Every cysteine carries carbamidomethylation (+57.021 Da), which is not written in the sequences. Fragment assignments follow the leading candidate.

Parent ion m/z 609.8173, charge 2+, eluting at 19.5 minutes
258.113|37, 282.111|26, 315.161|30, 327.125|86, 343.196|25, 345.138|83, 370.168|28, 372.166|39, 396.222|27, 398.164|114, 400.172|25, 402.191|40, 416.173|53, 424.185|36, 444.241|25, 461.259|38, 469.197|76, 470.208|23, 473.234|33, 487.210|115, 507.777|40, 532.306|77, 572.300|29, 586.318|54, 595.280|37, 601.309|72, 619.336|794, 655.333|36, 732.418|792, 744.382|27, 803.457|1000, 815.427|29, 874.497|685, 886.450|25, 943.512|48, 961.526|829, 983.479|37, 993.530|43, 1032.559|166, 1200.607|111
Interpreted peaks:
532.306 → y6
619.336 → y7 +S
732.418 → y8 +I
803.457 → y9 +A
874.497 → y10 +A
961.526 → y11 +S
1032.559 → y12 +A
345.138 → b4
416.173 → b5 +A
487.210 → b6 +A
343.196 → y4-NH3
444.241 → y5-NH3
943.512 → y11-H2O
507.777 → y12-H2O^2
327.125 → b4-H2O
398.164 → b5-H2O
469.197 → b6-H2O
983.479 → b12-H2O
601.309 → precursor-NH3^2
Top candidate: DAASAAISATAAAK
Confidence: 99%
Modified residues: none | Monoisotopic mass: 1217.6252 Da | Intensity explained: 87% | Cleavages seen: 7 of 13 | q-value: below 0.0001 | Measured neutral mass: 1217.620 Da

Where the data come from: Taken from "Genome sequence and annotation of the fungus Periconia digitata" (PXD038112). Biological source: Periconia digitata. Experimental condition: strain: Y3 (CNCM I-4278); material: mycelium. Proteolysis was carried out with trypsin. Acquired on timsTOF Pro.